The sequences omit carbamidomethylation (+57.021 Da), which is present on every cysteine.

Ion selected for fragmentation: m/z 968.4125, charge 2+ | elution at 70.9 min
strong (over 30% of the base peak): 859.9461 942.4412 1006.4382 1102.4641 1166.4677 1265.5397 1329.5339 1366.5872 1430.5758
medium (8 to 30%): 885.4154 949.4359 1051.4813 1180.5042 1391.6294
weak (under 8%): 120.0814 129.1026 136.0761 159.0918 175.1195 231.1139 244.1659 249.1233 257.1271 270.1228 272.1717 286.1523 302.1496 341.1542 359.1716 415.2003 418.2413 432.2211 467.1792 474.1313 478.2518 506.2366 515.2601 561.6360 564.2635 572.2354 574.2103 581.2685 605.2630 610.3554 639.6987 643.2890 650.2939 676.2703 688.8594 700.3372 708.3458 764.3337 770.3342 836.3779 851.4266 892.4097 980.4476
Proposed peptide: FTAWTYCGGQNAM[+15.9949]QER
Certainty: 0.99
Modifications: oxidation on M13
Error: +3.3 ppm
Bond coverage: 9 of 15
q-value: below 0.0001
Taxon: Toxoplasma gondii
Observed mass: 1934.810 Da
Stretches of unproven order: F1-T2, A3-W4, G8-Q10, A12-M13, Q14-E15
Fragment assignments: 175.12 y1+; 432.22 y3+; 650.29 y5+; 764.33 y6+; 1006.44 y9+; 1166.47 y10+; 1329.53 y11+; 1430.58 y12+; 249.12 b2+; 506.24 b4+; 286.15 y2-H2O+; 515.26 y4-CH4SO+; 700.34 y6-CH4SO+; 885.42 y8-CH4SO+; 942.44 y9-CH4SO+; 1102.46 y10-CH4SO+; 1265.54 y11-CH4SO+; 1366.59 y12-CH4SO+; 231.11 b2-H2O+; 302.15 b3-H2O+; 359.17 int. TAW; 120.08 imm F; 136.08 imm Y; 159.09 imm W

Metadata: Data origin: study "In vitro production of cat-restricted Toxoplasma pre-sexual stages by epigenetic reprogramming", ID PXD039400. The study covers Homo sapiens and Toxoplasma gondii RH. Sample conditions: strain: RH AP2XII-1 mAID / AP2XI-2 mAID; material: infected human foreskin fibroblast cells; genotype: AP2XII-1 and AP2XI-2 conditional double knockdown (auxin-inducible degron); treatment: indole-3-acetic acid (AP2 depletion); time: 48 h; medium: DMEM with 10% fetal bovine serum. Protease for the digest: trypsin. Mass spectrometer: Q Exactive HF.